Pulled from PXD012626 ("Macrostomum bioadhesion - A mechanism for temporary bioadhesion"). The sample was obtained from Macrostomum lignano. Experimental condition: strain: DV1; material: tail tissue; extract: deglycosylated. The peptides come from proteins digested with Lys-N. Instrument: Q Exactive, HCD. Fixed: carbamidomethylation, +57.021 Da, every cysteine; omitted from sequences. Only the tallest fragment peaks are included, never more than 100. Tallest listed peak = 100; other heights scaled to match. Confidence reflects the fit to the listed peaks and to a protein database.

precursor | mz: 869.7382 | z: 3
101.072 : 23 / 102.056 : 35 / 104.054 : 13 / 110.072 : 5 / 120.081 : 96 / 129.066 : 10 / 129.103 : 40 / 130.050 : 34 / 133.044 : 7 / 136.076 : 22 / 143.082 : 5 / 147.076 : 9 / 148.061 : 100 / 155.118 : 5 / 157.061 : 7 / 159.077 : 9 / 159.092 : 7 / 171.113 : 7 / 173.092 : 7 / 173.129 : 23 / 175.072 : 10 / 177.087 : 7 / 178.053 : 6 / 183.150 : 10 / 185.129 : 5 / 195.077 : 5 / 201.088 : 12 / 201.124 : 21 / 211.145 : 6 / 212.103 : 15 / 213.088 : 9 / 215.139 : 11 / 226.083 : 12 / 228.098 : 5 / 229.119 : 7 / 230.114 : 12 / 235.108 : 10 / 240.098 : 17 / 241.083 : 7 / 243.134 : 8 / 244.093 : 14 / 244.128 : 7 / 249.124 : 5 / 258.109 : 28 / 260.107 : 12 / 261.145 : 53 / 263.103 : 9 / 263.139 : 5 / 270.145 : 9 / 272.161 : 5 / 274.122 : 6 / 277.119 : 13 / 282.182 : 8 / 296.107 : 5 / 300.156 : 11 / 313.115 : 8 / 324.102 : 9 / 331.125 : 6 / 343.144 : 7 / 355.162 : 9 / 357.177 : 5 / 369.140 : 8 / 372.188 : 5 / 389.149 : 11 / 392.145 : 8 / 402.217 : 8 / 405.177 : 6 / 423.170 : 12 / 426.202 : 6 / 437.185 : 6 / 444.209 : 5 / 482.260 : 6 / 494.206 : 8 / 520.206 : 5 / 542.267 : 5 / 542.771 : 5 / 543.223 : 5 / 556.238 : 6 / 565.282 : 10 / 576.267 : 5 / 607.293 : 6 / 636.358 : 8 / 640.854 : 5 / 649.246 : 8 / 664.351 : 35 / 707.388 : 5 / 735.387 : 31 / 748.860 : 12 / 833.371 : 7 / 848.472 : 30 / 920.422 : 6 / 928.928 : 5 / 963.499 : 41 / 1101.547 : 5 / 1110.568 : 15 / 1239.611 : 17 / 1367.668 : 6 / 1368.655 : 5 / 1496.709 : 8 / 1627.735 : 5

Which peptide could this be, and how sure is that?
KLCYVALDFEQEMQTAASSSSLE
Probability correct: 99%

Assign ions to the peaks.
148.061 y1
120.081 imm. F
261.145 y2
963.499 b8
664.351 b5
102.056 imm. E
130.050 y1-H2O
735.387 b6
848.472 b7
258.109 EQ internal
173.129 SL-CO internal
101.072 imm. Q
136.076 imm. Y
201.124 SL internal
240.098 EQ-H2O internal
1239.611 b10
1110.568 b9
212.103 QT-H2O internal
104.054 imm. M
277.119 FE internal
423.170 CYV internal
230.114 QT internal
260.107 MQ internal
748.860 b12++
389.149 QEM internal
300.156 ALD internal
565.282 b4
175.072 SS internal
235.108 DF-CO internal
324.102 CY internal
159.077 AS internal
147.076 SS-CO internal
263.103 DF internal
392.145 DFE internal
243.134 y2-H2O
636.358 a5
1496.709 b12
494.206 CYVA internal
402.217 b3
157.061 SS-H2O internal
229.119 LD internal
173.092 TA internal
133.044 imm. C(cam)
171.113 VA internal
244.128 TAA internal
405.177 FEQ internal
437.185 LCY internal
920.422 b15-NH3++
1367.668 b11
274.122 LC internal
928.928 b15++
185.129 AL internal
263.139 YV internal
143.082 AA internal
707.388 a6
372.188 QTAA internal
520.206 DFEQ internal
296.107 CY-CO internal
249.124 FE-CO internal

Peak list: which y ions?
y1 and y2.

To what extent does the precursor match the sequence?
The expected m/z is 869.7366, making the error +1.8 ppm.

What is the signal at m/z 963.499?
The peak at m/z 963.499 is assigned to b8, which represents the first 8 residues (KLCYVALD), charge 1+.